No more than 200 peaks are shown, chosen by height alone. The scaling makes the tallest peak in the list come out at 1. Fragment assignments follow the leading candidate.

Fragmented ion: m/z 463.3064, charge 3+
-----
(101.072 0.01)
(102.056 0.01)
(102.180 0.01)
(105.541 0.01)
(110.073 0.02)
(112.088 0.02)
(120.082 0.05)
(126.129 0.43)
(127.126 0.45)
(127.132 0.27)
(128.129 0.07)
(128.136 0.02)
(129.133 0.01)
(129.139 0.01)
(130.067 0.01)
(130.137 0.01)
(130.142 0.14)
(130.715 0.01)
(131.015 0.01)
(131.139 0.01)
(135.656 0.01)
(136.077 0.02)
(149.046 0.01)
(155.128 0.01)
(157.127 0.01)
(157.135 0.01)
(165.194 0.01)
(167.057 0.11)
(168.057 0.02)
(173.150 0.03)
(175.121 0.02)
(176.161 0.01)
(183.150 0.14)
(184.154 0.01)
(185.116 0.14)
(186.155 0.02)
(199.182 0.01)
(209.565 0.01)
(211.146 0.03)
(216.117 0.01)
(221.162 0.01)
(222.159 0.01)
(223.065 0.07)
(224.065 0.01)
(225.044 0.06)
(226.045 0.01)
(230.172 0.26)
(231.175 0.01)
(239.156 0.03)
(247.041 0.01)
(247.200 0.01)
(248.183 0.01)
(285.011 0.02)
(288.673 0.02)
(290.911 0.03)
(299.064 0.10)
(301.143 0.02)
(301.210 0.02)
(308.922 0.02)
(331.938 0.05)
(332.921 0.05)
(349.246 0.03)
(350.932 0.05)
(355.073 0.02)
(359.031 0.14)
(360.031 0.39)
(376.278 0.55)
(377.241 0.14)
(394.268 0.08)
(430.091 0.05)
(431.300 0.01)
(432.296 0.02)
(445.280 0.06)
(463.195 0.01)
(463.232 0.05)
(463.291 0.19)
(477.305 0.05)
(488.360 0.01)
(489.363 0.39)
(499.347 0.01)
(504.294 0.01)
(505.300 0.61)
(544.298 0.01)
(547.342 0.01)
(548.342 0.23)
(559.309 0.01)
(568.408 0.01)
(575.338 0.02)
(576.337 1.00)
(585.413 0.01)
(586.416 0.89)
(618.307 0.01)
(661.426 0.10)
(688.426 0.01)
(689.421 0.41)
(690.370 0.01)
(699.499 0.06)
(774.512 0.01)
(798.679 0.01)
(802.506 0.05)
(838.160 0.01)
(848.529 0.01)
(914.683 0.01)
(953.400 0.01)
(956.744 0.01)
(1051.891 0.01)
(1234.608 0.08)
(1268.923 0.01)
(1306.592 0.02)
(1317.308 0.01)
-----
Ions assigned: 376.278: y1 | 489.363: y2 | 586.416: y3 | 699.499: y4 | 377.241: b1 | 505.300: b2 | 576.337: b3 | 689.421: b4 | 802.506: b5 | 568.408: y3-H2O | 559.309: b3-NH3 | 349.246: a1 | 477.305: a2 | 548.342: a3 | 661.426: a4 | 774.512: a5 | 183.150: internal LP-CO | 211.146: internal LP | 101.072: Q immonium | 120.082: F immonium | 230.172: whole tag | 126.129: reporter | 127.126: reporter | 127.132: reporter | 128.129: reporter | 128.136: reporter | 129.133: reporter | 129.139: reporter | 130.137: reporter | 130.142: reporter | 131.139: reporter | 184.154: internal LP-CO M+1 | 231.175: whole tag M+1
Proposed peptides:
1. [TMT6plex]-FQAILPLK[TMT6plex] (confidence 0.99)
Error: -2.2 ppm
Explained intensity: 73%
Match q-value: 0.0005
Protein match: DNA gyrase subunit B (gyrB, Q0KFR6)
Protein's organism: Cupriavidus necator
Precursor neutral mass: 1386.897 Da

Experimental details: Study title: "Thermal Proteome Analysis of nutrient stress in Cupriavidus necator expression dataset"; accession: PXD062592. The sample was sourced from Cupriavidus necator H16. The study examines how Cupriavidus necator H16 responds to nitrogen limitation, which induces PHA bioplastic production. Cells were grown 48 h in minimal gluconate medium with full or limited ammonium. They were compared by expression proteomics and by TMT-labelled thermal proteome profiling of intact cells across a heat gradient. Digestion enzyme: trypsin. The instrument used was Q Exactive. The peak lists were processed by MaxQuant, which moves fragments of known charge to their 1+ m/z.